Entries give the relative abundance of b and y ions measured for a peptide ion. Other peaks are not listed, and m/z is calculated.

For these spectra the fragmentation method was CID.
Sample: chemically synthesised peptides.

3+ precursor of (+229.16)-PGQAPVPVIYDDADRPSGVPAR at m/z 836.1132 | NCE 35
327.223:7 = b1
343.209:13 = y3
420.246:87 = y8 2+
442.277:7 = y4
499.299:7 = y5
512.303:30 = b3
513.278:73 = y10 2+
570.791:77 = y11 2+
583.340:33 = b4
586.331:10 = y6
628.305:7 = y12 2+
680.393:10 = b5
683.383:57 = y7
709.837:10 = y13 2+
766.379:20 = y14 2+
779.461:100 = b6
815.913:47 = y15 2+
839.485:17 = y8
864.439:20 = y16 2+
876.514:7 = b7
912.478:33 = b15 2+
954.512:10 = y9
961.004:13 = b16 2+
962.500:77 = y18 2+
975.582:27 = b8
998.018:40 = y19 2+
1004.521:17 = b17 2+
1025.549:20 = y10
1033.031:20 = b18 2+
1062.048:43 = y20 2+
1082.565:37 = b19 2+
1088.667:13 = b9
1090.558:17 = y21 2+
1131.092:17 = b20 2+
1140.576:23 = y11
1166.610:50 = b21 2+
1255.603:3 = y12
1366.757:27 = b11
1481.784:20 = b12
1667.848:30 = b14

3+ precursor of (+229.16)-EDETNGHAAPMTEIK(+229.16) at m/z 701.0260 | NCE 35
376.276:10 = y1
474.240:14 = b2
489.360:12 = y2
506.730:47 = b7 2+
509.794:4 = y7 2+
542.249:100 = b8 2+
577.767:80 = b9 2+
603.282:2 = b3
613.842:1 = y9 2+
618.402:8 = y3
626.294:3 = b10 2+
642.353:1 = y10 2+
719.450:12 = y4
742.338:2 = b12 2+
749.898:1 = y12 2+
806.859:10 = b13 2+
814.419:4 = y13 2+
818.373:4 = b5
850.491:4 = y5
863.401:6 = b14 2+
871.933:1 = y14 2+
875.394:15 = b6
947.543:94 = y6
1012.453:3 = b7
1018.580:19 = y7
1083.490:4 = b8
1089.618:8 = y8
1154.528:9 = b9

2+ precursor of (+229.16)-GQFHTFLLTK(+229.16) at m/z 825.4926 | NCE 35
287.192:10 = b1
376.276:59 = y1
400.716:3 = b5 2+
415.250:55 = b2
474.250:5 = b6 2+
476.307:4 = y6 2+
477.323:93 = y2
530.792:7 = b7 2+
544.837:4 = y7 2+
562.319:61 = b3
590.407:86 = y3
618.371:3 = y8 2+
637.858:2 = b9 2+
682.400:4 = y9 2+
699.378:71 = b4
703.492:76 = y4
800.425:44 = b5
850.560:84 = y5
947.494:50 = b6
951.608:100 = y6
1060.578:80 = b7
1088.667:80 = y7
1173.662:66 = b8
1235.735:40 = y8
1274.709:19 = b9
1363.794:6 = y9

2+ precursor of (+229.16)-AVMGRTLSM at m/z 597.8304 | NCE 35
237.090:13 = y2
301.207:36 = b1
332.676:1 = y6 2+
350.174:1 = y3
372.723:54 = b5 2+
398.196:13 = y7 2+
400.276:43 = b2
423.247:21 = b6 2+
451.222:14 = y4
479.789:25 = b7 2+
523.305:72 = b8 2+
531.316:46 = b3
588.338:100 = b4
607.323:2 = y5
664.345:21 = y6
744.439:3 = b5
795.385:47 = y7
845.486:1 = b6
894.454:58 = y8
958.571:4 = b7
1045.603:1 = b8